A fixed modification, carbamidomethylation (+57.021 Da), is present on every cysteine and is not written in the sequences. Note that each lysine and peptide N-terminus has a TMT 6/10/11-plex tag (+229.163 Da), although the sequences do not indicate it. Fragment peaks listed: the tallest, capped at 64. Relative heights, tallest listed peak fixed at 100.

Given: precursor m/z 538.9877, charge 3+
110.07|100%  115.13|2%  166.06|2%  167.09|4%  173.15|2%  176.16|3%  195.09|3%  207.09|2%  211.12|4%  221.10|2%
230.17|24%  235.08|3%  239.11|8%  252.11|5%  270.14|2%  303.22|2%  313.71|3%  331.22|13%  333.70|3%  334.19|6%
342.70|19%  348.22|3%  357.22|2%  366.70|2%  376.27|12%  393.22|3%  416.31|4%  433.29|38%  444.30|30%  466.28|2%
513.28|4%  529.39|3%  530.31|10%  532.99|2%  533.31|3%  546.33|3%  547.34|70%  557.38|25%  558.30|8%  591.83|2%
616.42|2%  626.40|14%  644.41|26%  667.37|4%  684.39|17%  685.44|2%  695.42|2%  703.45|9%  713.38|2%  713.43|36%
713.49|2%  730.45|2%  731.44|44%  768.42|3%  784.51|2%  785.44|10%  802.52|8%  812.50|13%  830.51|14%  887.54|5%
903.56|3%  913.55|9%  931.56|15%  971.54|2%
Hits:
  TILSSVTHNGK [high, 99%]
Modifications: only the fixed ones
Molecular formula: C65[13C]8H125N17[15N]2O21
Monoisotopic mass: 1613.9507 Da
Error: -5.8 ppm
Matched intensity: 90%
Observed mass: 1613.941 Da
Assignments: 376.27 y1; 433.29 y2; 547.34 y3; 684.39 y4; 342.70 y4²⁺; 785.44 y5; 393.22 y5²⁺; 971.54 y7; 331.22 b1; 444.30 b2; 557.38 b3; 644.41 b4; 731.44 b5; 830.51 b6; 931.56 b7; 591.83 b9²⁺; 530.31 y3-NH3; 667.37 y4-NH3; 334.19 y4-NH3²⁺; 768.42 y5-NH3; 626.40 b4-H2O; 713.43 b5-H2O; 812.50 b6-H2O; 913.55 b7-H2O; 303.22 a1; 416.31 a2; 529.39 a3; 616.42 a4; 703.45 a5; 802.52 a6; 903.56 a7; 532.99 p-H2O³⁺; 533.31 p-NH3³⁺; 211.12 internal TH-CO; 221.10 internal TH-H2O; 239.11 internal TH; 252.11 internal HN; 110.07 imm(H); 230.17 whole tag

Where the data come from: Protein cleavage by trypsin. Fragment ions were generated by HCD.